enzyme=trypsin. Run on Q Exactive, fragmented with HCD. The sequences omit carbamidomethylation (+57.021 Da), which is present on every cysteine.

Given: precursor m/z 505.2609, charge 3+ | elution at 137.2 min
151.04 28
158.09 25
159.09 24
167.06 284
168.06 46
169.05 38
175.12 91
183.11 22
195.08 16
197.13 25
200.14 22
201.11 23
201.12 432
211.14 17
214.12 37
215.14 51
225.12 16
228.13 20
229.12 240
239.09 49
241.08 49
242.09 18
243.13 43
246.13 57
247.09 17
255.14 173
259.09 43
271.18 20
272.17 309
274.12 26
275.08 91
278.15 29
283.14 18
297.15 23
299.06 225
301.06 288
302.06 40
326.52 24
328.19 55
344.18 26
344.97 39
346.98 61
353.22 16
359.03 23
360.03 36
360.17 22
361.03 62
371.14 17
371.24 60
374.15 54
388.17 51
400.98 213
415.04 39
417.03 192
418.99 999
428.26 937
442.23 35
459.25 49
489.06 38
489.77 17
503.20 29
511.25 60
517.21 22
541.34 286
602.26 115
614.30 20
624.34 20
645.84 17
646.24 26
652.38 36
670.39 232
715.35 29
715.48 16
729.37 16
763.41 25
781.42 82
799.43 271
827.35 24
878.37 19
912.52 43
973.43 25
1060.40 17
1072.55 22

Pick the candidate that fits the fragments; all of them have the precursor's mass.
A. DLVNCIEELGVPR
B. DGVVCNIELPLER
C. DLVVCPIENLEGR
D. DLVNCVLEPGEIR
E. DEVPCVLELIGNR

(A)
b and y ions matched in the spectrum: 16 for A, 1 for B, 3 for C, 7 for D and 1 for E.

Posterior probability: 0.99
Peak annotations:
158.09: y1-NH3
175.12: y1
197.13: internal VP
201.12: a2
214.12: internal VN
215.14: internal IE-CO
225.12: internal IE-H2O
229.12: b2
241.08: internal EE-H2O
243.13: internal IE
246.13: internal CI-CO
247.09: internal NC-CO
255.14: y2-NH3
259.09: internal EE
271.18: y5^2
272.17: y2
274.12: internal CI
275.08: internal NC
328.19: b3
371.24: y3
374.15: internal VNC
388.17: internal NCI
428.26: y4
442.23: b4
541.34: y5
602.26: b5
652.38: y6-H2O
670.39: y6
715.35: b6
781.42: y7-H2O
799.43: y7
827.35: b7-NH3
912.52: y8
973.43: b8
1072.55: y9